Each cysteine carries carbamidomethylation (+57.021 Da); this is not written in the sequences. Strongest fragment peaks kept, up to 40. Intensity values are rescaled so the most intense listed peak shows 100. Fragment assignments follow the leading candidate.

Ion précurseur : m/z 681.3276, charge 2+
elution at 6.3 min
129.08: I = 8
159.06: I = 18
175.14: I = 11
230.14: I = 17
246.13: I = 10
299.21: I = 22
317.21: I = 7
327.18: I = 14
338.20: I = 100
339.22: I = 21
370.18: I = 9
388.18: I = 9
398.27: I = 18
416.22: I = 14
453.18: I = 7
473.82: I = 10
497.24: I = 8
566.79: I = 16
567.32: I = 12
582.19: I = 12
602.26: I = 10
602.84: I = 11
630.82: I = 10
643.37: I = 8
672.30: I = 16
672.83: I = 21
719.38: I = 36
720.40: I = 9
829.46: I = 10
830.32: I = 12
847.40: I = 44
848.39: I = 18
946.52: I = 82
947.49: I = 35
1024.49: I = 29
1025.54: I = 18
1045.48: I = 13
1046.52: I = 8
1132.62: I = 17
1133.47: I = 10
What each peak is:
175.14: y1 +R
338.20: y2 +Y
453.18: y3 +D
582.19: y4 +E
719.38: y5 +H
847.40: y6 +Q
946.52: y7 +V
473.82: y7++
1045.48: y8 +V
1132.62: y9 +S
566.79: y9++
602.26: y10++ +A
630.82: y11++ +G
159.06: b2 +TG
230.14: b3 +A
317.21: b4 +S
416.22: b5 +V
643.37: b7 +VQ
1024.49: b10 +HED
829.46: y6-H2O
830.32: y6-NH3
299.21: b4-H2O
398.27: b5-H2O
497.24: b6-H2O
388.18: a5
672.30: precursor-H2O++
720.40: y5 13C
848.39: y6 13C
947.49: y7 13C
1025.54: b10 13C
1046.52: y8 13C
1133.47: y9 13C
Suggested sequence: TGASVVQHEDYR
Confidence in the match: confident
Alternatives: n/a
Chemical formula: C57H88N18O21; Error: +2.6 ppm; Intensity explained: 86%; Precursor neutral mass: 1360.641 Da

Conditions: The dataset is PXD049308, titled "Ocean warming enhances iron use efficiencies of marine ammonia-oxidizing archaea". The sample under study is from Nitrosopumilus maritimus SCM1. The study asks how growth temperature and iron availability interact to shape iron requirements and iron use efficiency in the marine ammonia-oxidizing archaeon Nitrosopumilus maritimus SCM1. Cultures were grown at 23, 27 and 32 °C under low-iron (250 nM) and high-iron (1.25 µM) conditions, and whole-cell proteomes were compared. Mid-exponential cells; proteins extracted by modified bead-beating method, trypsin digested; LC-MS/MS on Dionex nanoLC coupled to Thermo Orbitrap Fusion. Recorded for this sample: strain: SCM1; material: whole cells; medium: trace metal clean medium with 1 mM ammonia. Digestion: trypsin. The instrument in this experiment was Orbitrap Fusion. Fragment masses are of low resolution, good to about 0.5 m/z.